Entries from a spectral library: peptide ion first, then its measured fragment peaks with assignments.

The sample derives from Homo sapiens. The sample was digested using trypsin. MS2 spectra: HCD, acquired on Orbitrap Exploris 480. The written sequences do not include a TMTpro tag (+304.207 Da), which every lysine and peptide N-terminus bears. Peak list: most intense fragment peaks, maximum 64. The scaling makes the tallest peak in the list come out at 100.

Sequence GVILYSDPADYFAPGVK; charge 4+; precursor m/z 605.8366
110.071  4, 119.049  4, 120.081  53 (F immonium), 136.076  100 (Y immonium), 141.103  7 (int(PA-28)),
155.082  27 (int(PG)), 159.092  4, 169.097  12 (int(PA)), 175.119  4, 212.140  4,
226.155  3, 226.665  3, 230.170  10, 233.092  3 (int(YS-18)), 233.181  7,
249.161  3 (int(LY-28)), 251.103  6 (int(YS)), 277.154  4 (int(LY)), 283.144  3 (int(YF-28)), 284.124  64 (int(DPA)),
294.145  4, 303.178  3, 305.214  12 (cleaved tag), 311.139  3 (int(YF)), 323.226  6,
348.119  5, 352.736  16 (y4^2), 362.236  14 (b1), 388.289  7, 399.151  6 (int(DPAD)),
404.283  3, 407.229  5, 419.193  7, 433.310  12 (a2), 447.188  11 (int(PADY)),
451.320  64 (y1), 461.278  4, 461.305  57 (b2), 464.252  4, 468.174  3,
518.327  3, 543.326  6, 546.395  9 (a3), 548.373  5, 550.388  12 (y2),
566.262  4, 573.387  7, 574.388  74 (b3), 638.349  4, 649.248  5,
659.479  5 (a4), 687.472  66 (b4), 703.464  5, 704.463  41 (y4), 775.502  4 (y5),
850.535  10 (b5), 937.567  4 (b6), 1052.594  19 (b7), 1469.315  3, 2115.834  3,
2387.343  3, 2387.626  3, 2469.101  5, 2487.088  3
Probability correct: 99%

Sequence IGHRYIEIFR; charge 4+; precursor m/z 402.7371
110.071  45 (H immonium), 112.087  11 (R-17 immonium), 112.112  7, 115.087  8, 116.071  5,
120.081  32 (F immonium), 136.076  25 (Y immonium), 157.013  7, 158.093  8 (y1-17), 171.138  27,
175.119  58 (y1), 185.081  5, 190.054  6, 190.098  6, 194.648  9,
195.088  7, 195.656  22, 197.129  5, 212.104  5, 223.072  5,
230.170  14, 233.181  6, 239.114  5, 240.098  14, 241.082  5,
248.194  8, 274.690  14, 284.035  8, 292.093  11, 303.153  5,
304.213  6, 305.161  11 (y2-17), 305.215  100 (cleaved tag), 322.187  26 (y2), 322.241  18,
323.226  11, 337.114  7, 338.099  7, 339.550  8, 351.189  5 (int(GHR)),
376.231  5 (b4-17^2), 384.744  23 (b4^2), 388.288  46, 390.304  20 (a1), 418.299  88 (b1),
424.289  7, 434.257  11, 435.272  18 (y3), 451.320  65, 452.282  22,
475.320  16 (b2), 482.232  8, 491.294  13, 508.821  6, 531.382  27,
546.303  7 (y4-18), 546.359  5, 547.340  5, 548.373  42, 564.313  14 (y4),
565.365  5, 567.314  6 (y8^2), 595.824  10 (y9^2), 676.395  9
Probability correct: 99%